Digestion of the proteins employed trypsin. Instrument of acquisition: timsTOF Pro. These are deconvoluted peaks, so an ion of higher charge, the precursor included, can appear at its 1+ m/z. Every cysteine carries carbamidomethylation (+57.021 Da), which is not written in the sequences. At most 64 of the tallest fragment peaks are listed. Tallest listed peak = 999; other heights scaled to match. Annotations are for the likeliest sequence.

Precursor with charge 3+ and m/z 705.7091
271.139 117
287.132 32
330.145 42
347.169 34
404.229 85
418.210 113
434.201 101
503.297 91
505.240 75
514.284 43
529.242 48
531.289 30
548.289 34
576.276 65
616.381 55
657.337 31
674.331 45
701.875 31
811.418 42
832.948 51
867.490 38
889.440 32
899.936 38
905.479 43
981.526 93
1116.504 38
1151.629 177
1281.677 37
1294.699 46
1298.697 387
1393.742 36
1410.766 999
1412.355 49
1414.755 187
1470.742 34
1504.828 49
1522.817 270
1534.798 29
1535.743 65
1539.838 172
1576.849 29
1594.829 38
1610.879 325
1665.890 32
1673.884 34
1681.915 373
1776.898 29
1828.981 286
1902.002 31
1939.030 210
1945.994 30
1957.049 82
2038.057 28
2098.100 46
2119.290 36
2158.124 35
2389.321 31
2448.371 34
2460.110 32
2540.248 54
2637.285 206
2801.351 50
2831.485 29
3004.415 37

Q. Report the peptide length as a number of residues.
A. The peptide is 19 residues long.

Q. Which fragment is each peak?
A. y11 1298.70 | y15 1681.92 | y14 1610.88 | y16 1828.98 | y13-NH3 1522.82 | y10 1151.63 | y13 1539.84 | internal-AAQ 271.14 | internal-AQFA 418.21 | b4 434.20 | y8 981.53 | y4 503.30 | y3 404.23 | y17 1957.05 | b5 505.24 | b6 576.28 | y5 616.38 | y15-NH3²⁺ 832.95 | y7 867.49 | y11-NH3 1281.68 | internal-AQF 347.17 | b3 287.13

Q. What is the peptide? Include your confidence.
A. SAQFAAQIFGLNNHLVWAK
Chance of being right: 0.99

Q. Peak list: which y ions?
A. y3, y4, y5, y7, y8, y10, y11, y13, y14, y15, y16 and y17.

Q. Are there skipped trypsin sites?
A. None present.

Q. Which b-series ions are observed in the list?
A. b3, b4, b5 and b6.

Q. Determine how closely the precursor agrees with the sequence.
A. Using the theoretical m/z of 705.7093, one obtains an error of -0.3 ppm.